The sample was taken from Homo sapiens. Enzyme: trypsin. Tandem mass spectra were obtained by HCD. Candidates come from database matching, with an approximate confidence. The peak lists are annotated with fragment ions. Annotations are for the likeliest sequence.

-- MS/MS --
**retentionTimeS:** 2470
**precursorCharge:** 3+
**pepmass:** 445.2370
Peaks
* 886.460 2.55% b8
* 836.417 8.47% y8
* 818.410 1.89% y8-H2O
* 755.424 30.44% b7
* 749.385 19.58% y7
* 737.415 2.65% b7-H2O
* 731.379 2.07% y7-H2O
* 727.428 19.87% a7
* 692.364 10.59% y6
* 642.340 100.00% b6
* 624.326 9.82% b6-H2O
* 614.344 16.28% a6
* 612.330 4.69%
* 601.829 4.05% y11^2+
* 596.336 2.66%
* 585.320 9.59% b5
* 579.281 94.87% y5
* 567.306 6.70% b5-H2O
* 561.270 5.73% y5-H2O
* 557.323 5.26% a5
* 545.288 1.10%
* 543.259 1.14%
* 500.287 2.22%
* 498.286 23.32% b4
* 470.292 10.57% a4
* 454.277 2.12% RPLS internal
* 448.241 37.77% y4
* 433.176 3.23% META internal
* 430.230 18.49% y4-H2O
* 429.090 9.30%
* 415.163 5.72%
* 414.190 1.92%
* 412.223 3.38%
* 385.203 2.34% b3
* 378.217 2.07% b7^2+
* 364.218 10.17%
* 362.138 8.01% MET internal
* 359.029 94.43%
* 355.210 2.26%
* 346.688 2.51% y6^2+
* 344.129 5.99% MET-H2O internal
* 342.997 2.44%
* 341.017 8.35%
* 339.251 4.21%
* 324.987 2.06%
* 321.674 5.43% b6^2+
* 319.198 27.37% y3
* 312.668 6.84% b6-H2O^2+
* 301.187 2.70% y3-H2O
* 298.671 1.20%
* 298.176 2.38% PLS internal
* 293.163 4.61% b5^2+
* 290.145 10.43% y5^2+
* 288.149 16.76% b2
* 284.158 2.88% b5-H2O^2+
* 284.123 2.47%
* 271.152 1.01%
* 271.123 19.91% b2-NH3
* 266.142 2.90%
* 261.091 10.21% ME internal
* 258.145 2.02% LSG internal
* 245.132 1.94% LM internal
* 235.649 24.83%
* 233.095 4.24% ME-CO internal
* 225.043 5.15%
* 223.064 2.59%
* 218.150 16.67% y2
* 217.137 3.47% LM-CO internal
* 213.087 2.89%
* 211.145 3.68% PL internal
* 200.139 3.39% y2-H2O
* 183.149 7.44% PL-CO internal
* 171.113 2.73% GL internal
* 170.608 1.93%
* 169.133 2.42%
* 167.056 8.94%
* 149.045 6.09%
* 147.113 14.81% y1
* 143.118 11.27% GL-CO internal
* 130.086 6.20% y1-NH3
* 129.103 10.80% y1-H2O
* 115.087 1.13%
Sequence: MRPLSGLMETAK, secure
Modifications: none; Chemical formula: C56H100N16O17S2; Error: -0.2 ppm; Explained intensity: 75%; Bonds covered: 11 of 11; Species: Homo sapiens; Precursor neutral mass: 1332.689 Da; Order not fixed by the main ion series: none